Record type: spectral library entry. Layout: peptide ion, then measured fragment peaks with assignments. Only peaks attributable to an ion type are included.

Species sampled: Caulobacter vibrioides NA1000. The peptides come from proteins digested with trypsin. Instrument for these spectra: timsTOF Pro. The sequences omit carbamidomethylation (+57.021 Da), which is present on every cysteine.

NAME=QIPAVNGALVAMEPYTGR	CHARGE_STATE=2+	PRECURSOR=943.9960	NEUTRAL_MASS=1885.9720
MZ                 RelativeIntensity  Annotation
211.145            26                 internal-IP
214.154            42                 a2
242.150            38                 b2
284.194            23                 internal-ALV
322.176            77                 b3-NH3
393.212            49                 b4-NH3
509.303            28                 b5
510.269            82                 internal-PAVNGA
593.302            271                y5
606.328            36                 b6-NH3
623.356            31                 b6
663.348            27                 b7-NH3
722.349            73                 y6
734.385            67                 b8-NH3
739.372            24                 y14++
853.381            60                 y7
924.429            416                y8
1023.485           104                y9
1264.621           47                 y12
1378.677           125                y13
1645.838           1000               y16
Match probability: 99%

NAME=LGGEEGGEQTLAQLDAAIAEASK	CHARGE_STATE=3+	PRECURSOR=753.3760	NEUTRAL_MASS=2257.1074
MZ                 RelativeIntensity  Annotation
286.173            67                 internal-TLA
305.178            172                y3
314.172            64                 internal-IAE
357.178            178                b4
414.235            93                 internal-QTLA
416.213            58                 y4-H2O
428.212            158                internal-AQLD
434.226            314                y4
486.219            153                b5
505.260            566                y5
550.292            178                y11-NH3++
600.330            67                 y6-H2O
618.347            261                y6
689.384            721                y7
729.303            92                 b8
760.422            597                y8
857.368            184                b9
875.446            1000               y9
878.458            65                 y18-NH3++
940.401            872                b10-H2O
958.413            633                b10
988.520            455                y10
1053.487           113                b11-H2O
1071.488           93                 b11
1098.571           222                y11-H2O
1116.587           211                y11
1124.510           82                 b12-H2O
1187.622           96                 y12
1270.593           212                b13
1383.669           235                b14
1569.738           97                 b16
Match probability: 99%

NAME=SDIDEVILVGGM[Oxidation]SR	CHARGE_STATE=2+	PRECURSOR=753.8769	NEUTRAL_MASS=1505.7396
MZ                 RelativeIntensity  Annotation
245.075            78                 internal-DE
316.147            54                 b3
344.143            121                internal-DID
358.163            59                 internal-IDE
402.210            54                 y4-CH4SO
409.184            19                 y3
413.168            60                 b4-H2O
431.178            133                b4
457.227            64                 internal-IDEV
459.230            184                y5-CH4SO
466.207            159                y4
473.187            45                 internal-DIDE
523.229            1000               y5
532.225            67                 a5
542.210            75                 b5-H2O
558.297            117                y6-CH4SO
560.220            327                b5
604.294            15                 y6-H2O
622.296            654                y6
631.292            141                a6
641.279            111                b6-H2O
659.289            417                b6
671.381            135                y7-CH4SO
735.380            565                y7
744.380            29                 a7
772.369            261                b7
784.466            148                y8-CH4SO
848.463            521                y8
883.536            29                 y9-CH4SO
885.454            154                b8
947.539            129                y9
966.518            18                 b9-H2O
984.520            86                 b9
1041.543           21                 b10
1076.578           57                 y10
1191.611           48                 y11
Match probability: 99%